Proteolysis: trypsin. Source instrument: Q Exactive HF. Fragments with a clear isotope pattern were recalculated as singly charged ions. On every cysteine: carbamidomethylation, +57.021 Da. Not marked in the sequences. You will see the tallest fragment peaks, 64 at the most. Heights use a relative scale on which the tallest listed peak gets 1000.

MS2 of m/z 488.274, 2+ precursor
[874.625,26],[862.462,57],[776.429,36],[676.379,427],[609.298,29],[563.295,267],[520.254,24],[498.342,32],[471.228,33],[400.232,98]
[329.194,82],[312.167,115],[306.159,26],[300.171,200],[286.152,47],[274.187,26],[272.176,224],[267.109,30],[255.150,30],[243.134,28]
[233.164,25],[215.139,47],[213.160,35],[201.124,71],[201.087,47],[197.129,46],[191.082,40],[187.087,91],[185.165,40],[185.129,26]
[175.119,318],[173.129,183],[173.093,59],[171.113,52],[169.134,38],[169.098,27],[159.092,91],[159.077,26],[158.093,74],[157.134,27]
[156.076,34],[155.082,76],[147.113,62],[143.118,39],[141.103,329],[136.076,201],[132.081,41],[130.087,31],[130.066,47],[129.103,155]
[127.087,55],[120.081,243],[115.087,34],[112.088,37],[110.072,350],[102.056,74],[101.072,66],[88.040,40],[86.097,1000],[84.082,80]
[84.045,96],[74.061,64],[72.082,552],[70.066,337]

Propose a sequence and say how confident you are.
LWLYAPGR - 99%

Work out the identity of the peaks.
P immonium 70.066 | L/I immonium 86.097 | R-NH3 immonium 112.088 | internal PG-CO 127.087 | Y immonium 136.076 | internal AP-CO 141.103 | internal PG 155.082 | y1-NH3 158.093 | W immonium 159.092 | internal AP 169.098 | y1 175.119 | a2 272.176 | b2 300.171 | y3-NH3 312.167 | y3 329.194 | y4 400.232 | y5 563.295 | y6 676.379 | y7 862.462

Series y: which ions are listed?
y1, y3, y4, y5, y6 and y7.

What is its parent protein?
D,D-heptose 1,7-bisphosphate phosphatase (gmhB, A0ABY3YW08), residues 30 to 37.

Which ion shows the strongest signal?
The peak at m/z 86.097 is the ion L/I immonium, which here means the immonium ion of leucine or isoleucine.

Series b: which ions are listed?
b2.